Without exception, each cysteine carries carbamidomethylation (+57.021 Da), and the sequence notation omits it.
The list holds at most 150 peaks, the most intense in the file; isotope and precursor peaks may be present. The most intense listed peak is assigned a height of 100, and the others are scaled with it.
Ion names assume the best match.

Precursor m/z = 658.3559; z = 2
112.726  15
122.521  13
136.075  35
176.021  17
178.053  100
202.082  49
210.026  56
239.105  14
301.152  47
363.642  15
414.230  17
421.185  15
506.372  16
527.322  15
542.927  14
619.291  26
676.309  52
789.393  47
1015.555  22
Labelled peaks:
421.185 → y4
619.291 → y6 +PT
676.309 → y7 +G
789.393 → y8 +L
1015.555 → y10 +LL
202.082 → b2 +SN
301.152 → b3 +V
414.230 → b4 +L
527.322 → b5 +L
Best hit: SNVLLLGPTGCGK (0.99)
Share of listed intensity explained: 50%
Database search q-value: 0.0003
Measured neutral mass: 1314.697 Da
Order not shown by the fragments: S1-N2, P8-T9, G10-K13

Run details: Digestion of the proteins employed trypsin. Tandem mass spectra were obtained on Q Exactive by means of HCD fragmentation.